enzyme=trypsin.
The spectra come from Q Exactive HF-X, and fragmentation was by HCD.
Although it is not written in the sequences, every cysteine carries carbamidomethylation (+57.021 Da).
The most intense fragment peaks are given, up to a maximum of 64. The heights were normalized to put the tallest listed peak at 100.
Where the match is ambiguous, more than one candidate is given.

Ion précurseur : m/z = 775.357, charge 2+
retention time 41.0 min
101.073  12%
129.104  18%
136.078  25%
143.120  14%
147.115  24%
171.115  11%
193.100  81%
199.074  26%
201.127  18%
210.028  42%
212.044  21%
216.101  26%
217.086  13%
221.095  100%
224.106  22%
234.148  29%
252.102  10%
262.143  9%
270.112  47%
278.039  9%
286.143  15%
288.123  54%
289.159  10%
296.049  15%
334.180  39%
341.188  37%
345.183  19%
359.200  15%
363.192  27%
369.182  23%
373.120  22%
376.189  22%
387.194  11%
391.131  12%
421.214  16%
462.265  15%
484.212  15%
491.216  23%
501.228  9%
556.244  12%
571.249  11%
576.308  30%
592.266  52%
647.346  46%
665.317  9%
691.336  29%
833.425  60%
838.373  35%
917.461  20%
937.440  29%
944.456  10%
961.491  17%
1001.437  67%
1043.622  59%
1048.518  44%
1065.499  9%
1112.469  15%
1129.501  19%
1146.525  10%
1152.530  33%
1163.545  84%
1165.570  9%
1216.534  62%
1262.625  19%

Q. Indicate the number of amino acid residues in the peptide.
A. Its length is 13 residues.

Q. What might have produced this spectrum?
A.
- GYLSQYM(+15.99)VTDNDK | 99%

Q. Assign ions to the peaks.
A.
101.073: Imm-Q
129.104: y1-H2O
136.078: Imm-Y
147.115: y1
193.100: a2
221.095: b2
262.143: y2
334.180: b3
376.189: y3
421.214: b4
491.216: y4
501.228: y8++
556.244: y9-H2O++
592.266: y5
665.317: y11++
691.336: y6
838.373: y7
937.440: y8-CH4SO
1001.437: y8
1065.499: y9-CH4SO
1112.469: y9-NH3
1129.501: y9
1152.530: y10-CH4SO
1216.534: y10

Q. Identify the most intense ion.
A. The ion at m/z 221.095 is b2, corresponding to the first 2 residues (GY), charge 1+.

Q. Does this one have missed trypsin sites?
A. There are none.